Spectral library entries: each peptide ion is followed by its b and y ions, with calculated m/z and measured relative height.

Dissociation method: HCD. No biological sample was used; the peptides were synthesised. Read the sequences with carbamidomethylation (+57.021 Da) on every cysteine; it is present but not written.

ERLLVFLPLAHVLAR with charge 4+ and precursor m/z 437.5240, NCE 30
  175.119 , 2.0 "y1"
  246.156 , 2.0 "y2"
  286.151 , 1.0 "b2"
  292.852 , 12.0 "y8^3+"
  298.187 , 6.0 "y5^2+"
  333.706 , 9.0 "y6^2+"
  359.240 , 5.0 "y3"
  379.732 , 1.0 "b6^2+"
  390.248 , 8.0 "y7^2+"
  399.235 , 5.0 "b3"
  438.774 , 100.0 "y8^2+"
  458.309 , 7.0 "y4"
  495.316 , 10.0 "y9^2+"
  512.319 , 22.0 "b4"
  568.851 , 3.0 "y10^2+"
  595.367 , 10.0 "y5"
  611.388 , 21.0 "b5"
  666.405 , 15.0 "y6"
  731.469 , 1.0 "y13^2+"
  758.456 , 25.0 "b6"
  779.489 , 5.0 "y7"
  871.540 , 2.0 "b7"
  876.541 , 6.0 "y8"

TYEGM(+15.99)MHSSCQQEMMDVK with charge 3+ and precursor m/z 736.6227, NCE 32
  147.113 , 55.0 "y1"
  246.181 , 100.0 "y2"
  265.118 , 85.0 "b2"
  361.208 , 30.0 "y3"
  394.161 , 5.0 "b3"
  492.249 , 20.0 "y4"
  623.289 , 24.0 "y5"
  740.305 , 11.0 "y12^2+"
  752.332 , 19.0 "y6"
  805.825 , 10.0 "y13^2+"
  879.343 , 5.0 "y14^2+"
  907.854 , 25.0 "y15^2+"
  953.349 , 5.0 "b8"
  972.375 , 37.0 "y16^2+"
  1008.449 , 6.0 "y8"
  1053.906 , 5.0 "y17^2+"
  1168.479 , 4.0 "y9"
  1255.512 , 15.0 "y10"
  1342.544 , 23.0 "y11"
  1479.603 , 9.0 "y12"

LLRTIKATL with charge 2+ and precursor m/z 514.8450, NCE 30
  132.102 , 10.0 "y1"
  227.175 , 17.0 "b2"
  233.150 , 77.0 "y2"
  304.187 , 6.0 "y3"
  363.255 , 13.0 "b6^2+"
  383.277 , 11.0 "b3"
  398.774 , 51.0 "b7^2+"
  449.298 , 100.0 "b8^2+"
  458.303 , 69.0 "y8^2+"
  484.324 , 9.0 "b4"
  597.408 , 31.0 "b5"
  725.503 , 67.0 "b6"
  796.540 , 62.0 "b7"
  802.515 , 9.0 "y7"

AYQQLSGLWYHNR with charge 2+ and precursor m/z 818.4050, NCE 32
  175.119 , 9.0 "y1"
  235.108 , 17.0 "b2"
  289.162 , 16.0 "y2"
  363.166 , 20.0 "b3"
  426.221 , 24.0 "y3"
  491.225 , 14.0 "b4"
  516.754 , 2.0 "y8^2+"
  573.296 , 2.0 "y9^2+"
  589.284 , 29.0 "y4"
  604.309 , 6.0 "b5"
  637.325 , 3.0 "y10^2+"
  701.355 , 3.0 "y11^2+"
  748.362 , 2.0 "b7"
  775.363 , 36.0 "y5"
  782.886 , 3.0 "y12^2+"
  861.446 , 2.0 "b8"
  888.448 , 10.0 "y6"
  945.469 , 42.0 "y7"
  1032.501 , 100.0 "y8"
  1047.526 , 1.0 "b9"
  1145.585 , 50.0 "y9"
  1210.589 , 1.0 "b10"
  1273.644 , 33.0 "y10"
  1401.702 , 7.0 "y11"

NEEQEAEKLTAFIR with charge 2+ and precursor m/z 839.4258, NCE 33
  175.119 , 48.0 "y1"
  244.093 , 100.0 "b2"
  288.203 , 15.0 "y2"
  373.135 , 64.0 "b3"
  424.771 , 4.0 "y7^2+"
  435.271 , 23.0 "y3"
  489.293 , 3.0 "y8^2+"
  501.194 , 23.0 "b4"
  506.309 , 29.0 "y4"
  524.811 , 7.0 "y9^2+"
  589.332 , 11.0 "y10^2+"
  607.356 , 80.0 "y5"
  630.237 , 22.0 "b5"
  653.362 , 21.0 "y11^2+"
  701.274 , 10.0 "b6"
  717.883 , 50.0 "y12^2+"
  720.440 , 89.0 "y6"
  782.404 , 18.0 "y13^2+"
  848.535 , 81.0 "y7"
  958.411 , 2.0 "b8"
  977.578 , 67.0 "y8"
  1048.615 , 97.0 "y9"
  1071.495 , 9.0 "b9"
  1172.543 , 3.0 "b10"
  1177.658 , 72.0 "y10"
  1243.580 , 2.0 "b11"
  1305.716 , 43.0 "y11"
  1434.759 , 27.0 "y12"
  1503.733 , 2.0 "b13"

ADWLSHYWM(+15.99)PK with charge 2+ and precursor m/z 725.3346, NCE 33
  147.113 , 19.0 "y1"
  187.071 , 6.0 "b2"
  244.166 , 100.0 "y2"
  373.151 , 64.0 "b3"
  391.201 , 22.0 "y3"
  439.205 , 15.0 "y6^2+"
  482.721 , 17.0 "y7^2+"
  486.235 , 10.0 "b4"
  539.263 , 15.0 "y8^2+"
  573.267 , 6.0 "b5"
  577.280 , 24.0 "y4"
  603.755 , 2.0 "b9^2+"
  632.303 , 27.0 "y9^2+"
  689.816 , 8.0 "y10^2+"
  710.326 , 9.0 "b6"
  740.344 , 29.0 "y5"
  873.389 , 20.0 "b7"
  877.403 , 22.0 "y6"
  964.435 , 51.0 "y7"
  1059.468 , 14.0 "b8"
  1077.519 , 16.0 "y8"
  1206.504 , 14.0 "b9"
  1263.598 , 2.0 "y9"

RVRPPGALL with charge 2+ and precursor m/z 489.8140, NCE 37
  132.102 , 57.5 "y1"
  245.186 , 51.1 "y2"
  255.169 , 2.1 "b4^2+"
  256.177 , 8.5 "b2"
  332.206 , 17.0 "b6^2+"
  367.725 , 44.7 "b7^2+"
  412.278 , 25.5 "b3"
  424.267 , 31.9 "b8^2+"
  470.297 , 17.0 "y5"
  567.350 , 100.0 "y6"
  663.405 , 6.4 "b6"
  723.451 , 25.5 "y7"
  734.442 , 12.8 "b7"
  822.520 , 44.7 "y8"

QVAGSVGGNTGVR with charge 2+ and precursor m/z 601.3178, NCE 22
  175.119 , 5.0 "y1"
  228.134 , 35.0 "b2"
  299.171 , 13.0 "b3"
  331.209 , 5.0 "y3"
  423.725 , 3.0 "y9^2+"
  432.257 , 6.0 "y4"
  443.225 , 7.0 "b5"
  452.236 , 6.0 "y10^2+"
  487.754 , 15.0 "y11^2+"
  542.293 , 7.0 "b6"
  603.321 , 20.0 "y6"
  660.342 , 100.0 "y7"
  759.411 , 34.0 "y8"
  846.443 , 7.0 "y9"
  903.464 , 30.0 "y10"
  974.501 , 59.0 "y11"

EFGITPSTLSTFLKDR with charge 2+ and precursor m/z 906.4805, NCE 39
  175.119 , 41.0 "y1"
  277.118 , 14.0 "b2"
  290.146 , 6.0 "y2"
  334.140 , 32.0 "b3"
  418.241 , 7.0 "y3"
  531.325 , 7.0 "y4"
  632.848 , 3.0 "y11^2+"
  678.393 , 9.0 "y5"
  683.372 , 3.0 "y12^2+"
  779.441 , 12.0 "y6"
  866.473 , 31.0 "y7"
  979.557 , 14.0 "y8"
  1080.605 , 12.0 "y9"
  1167.637 , 18.0 "y10"
  1264.690 , 100.0 "y11"
  1365.737 , 26.0 "y12"
  1535.843 , 4.0 "y14"

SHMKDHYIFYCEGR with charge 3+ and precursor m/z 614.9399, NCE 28
  175.119 , 3.0 "y1"
  225.098 , 56.0 "b2"
  232.140 , 9.0 "y2"
  342.642 , 3.0 "y5^2+"
  356.139 , 11.0 "b3"
  361.183 , 5.0 "y3"
  368.663 , 9.0 "b6^2+"
  416.176 , 4.0 "y6^2+"
  450.195 , 60.0 "b7^2+"
  472.718 , 2.0 "y7^2+"
  484.234 , 5.0 "b4"
  506.737 , 62.0 "b8^2+"
  521.214 , 23.0 "y4"
  554.250 , 2.0 "y8^2+"
  580.271 , 27.0 "b9^2+"
  599.261 , 2.0 "b5"
  622.779 , 7.0 "y9^2+"
  661.803 , 9.0 "b10^2+"
  680.293 , 5.0 "y10^2+"
  684.277 , 47.0 "y5"
  736.320 , 9.0 "b6"
  741.818 , 2.0 "b11^2+"
  744.340 , 11.0 "y11^2+"
  806.340 , 3.0 "b12^2+"
  809.861 , 48.0 "y12^2+"
  831.345 , 100.0 "y6"
  899.383 , 6.0 "b7"
  944.429 , 42.0 "y7"
  1012.467 , 3.0 "b8"
  1107.493 , 9.0 "y8"

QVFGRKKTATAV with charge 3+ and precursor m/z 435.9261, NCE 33
  118.086 , 100.0 "y1"
  189.123 , 39.0 "y2"
  228.134 , 7.0 "b2"
  361.208 , 12.0 "y4"
  422.761 , 6.0 "b7^2+"
  466.288 , 5.0 "y9^2+"
  473.285 , 8.0 "b8^2+"
  508.804 , 7.0 "b9^2+"
  539.822 , 38.0 "y10^2+"
  559.327 , 4.0 "b10^2+"
  588.325 , 6.0 "b5"
  589.356 , 14.0 "y11^2+"
  590.351 , 3.0 "y6"
  594.846 , 8.0 "b11^2+"
  716.420 , 6.0 "b6"
  718.446 , 4.0 "y7"
  844.515 , 2.0 "b7"
  945.563 , 3.0 "b8"